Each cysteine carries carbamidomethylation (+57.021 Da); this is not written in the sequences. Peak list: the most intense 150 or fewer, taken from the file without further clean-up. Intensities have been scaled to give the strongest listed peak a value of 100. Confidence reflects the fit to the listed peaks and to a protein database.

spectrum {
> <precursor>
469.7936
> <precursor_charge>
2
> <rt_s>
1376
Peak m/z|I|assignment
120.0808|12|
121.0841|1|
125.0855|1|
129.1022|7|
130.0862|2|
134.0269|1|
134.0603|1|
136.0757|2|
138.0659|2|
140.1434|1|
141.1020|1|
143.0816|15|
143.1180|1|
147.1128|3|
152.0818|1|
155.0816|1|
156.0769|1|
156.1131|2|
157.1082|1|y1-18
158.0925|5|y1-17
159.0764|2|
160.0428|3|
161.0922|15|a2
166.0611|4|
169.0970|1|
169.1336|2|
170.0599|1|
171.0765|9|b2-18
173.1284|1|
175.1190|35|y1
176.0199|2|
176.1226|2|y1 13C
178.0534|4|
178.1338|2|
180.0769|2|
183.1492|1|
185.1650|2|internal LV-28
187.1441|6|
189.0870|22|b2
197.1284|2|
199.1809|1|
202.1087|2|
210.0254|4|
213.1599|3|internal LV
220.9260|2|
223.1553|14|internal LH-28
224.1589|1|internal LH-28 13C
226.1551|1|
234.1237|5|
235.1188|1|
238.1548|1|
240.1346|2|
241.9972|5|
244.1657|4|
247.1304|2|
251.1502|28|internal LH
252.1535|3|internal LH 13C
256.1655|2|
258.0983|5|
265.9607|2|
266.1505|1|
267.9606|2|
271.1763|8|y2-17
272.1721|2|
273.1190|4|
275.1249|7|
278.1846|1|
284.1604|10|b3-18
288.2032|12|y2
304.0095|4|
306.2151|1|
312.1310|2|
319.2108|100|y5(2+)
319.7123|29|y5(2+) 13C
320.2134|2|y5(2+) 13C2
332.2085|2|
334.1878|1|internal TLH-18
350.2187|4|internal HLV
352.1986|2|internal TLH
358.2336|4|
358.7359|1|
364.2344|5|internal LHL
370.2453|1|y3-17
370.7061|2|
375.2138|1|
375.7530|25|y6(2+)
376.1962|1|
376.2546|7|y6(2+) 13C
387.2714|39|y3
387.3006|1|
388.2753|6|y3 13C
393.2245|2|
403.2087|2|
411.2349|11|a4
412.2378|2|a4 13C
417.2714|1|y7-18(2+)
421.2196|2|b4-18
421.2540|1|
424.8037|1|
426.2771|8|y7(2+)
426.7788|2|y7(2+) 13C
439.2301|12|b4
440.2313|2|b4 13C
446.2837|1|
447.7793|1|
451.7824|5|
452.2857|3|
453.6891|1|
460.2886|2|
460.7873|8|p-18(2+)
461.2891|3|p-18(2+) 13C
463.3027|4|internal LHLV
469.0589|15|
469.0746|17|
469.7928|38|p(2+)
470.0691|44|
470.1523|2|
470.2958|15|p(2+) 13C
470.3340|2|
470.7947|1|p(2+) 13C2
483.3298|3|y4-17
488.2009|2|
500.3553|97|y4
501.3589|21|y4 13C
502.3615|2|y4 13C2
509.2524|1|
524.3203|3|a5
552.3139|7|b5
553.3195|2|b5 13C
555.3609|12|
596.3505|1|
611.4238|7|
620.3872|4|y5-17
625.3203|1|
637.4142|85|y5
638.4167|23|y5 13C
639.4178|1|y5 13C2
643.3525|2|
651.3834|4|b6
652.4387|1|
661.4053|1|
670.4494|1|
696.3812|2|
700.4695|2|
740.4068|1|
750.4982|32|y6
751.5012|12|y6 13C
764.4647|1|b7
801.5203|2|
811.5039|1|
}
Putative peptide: STLHLVLR
Confidence: almost certain, 99%
Mods: none
Molecular formula: C42H75N13O11
Calculated monoisotopic mass: 937.5709 Da
Precursor mass error: +1.9 ppm
Share of listed intensity explained: 72%
Bonds covered: 7 of 7
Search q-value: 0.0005
Order taken from the database: none

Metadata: This sample is of Homo sapiens origin. Single-cell label-free proteomics compared human oocytes at the germinal vesicle (immature) stage with metaphase II oocytes matured in vitro or in vivo, to describe protein changes during maturation and heterogeneity of in vitro matured oocytes. Several oocytes were often taken from the same donor. Sample conditions: material: oocyte (single cell); time: germinal vesicle stage; treatment: none (immature). The digestion used trypsin. Recorded with HCD fragmentation (instrument: Q Exactive HF).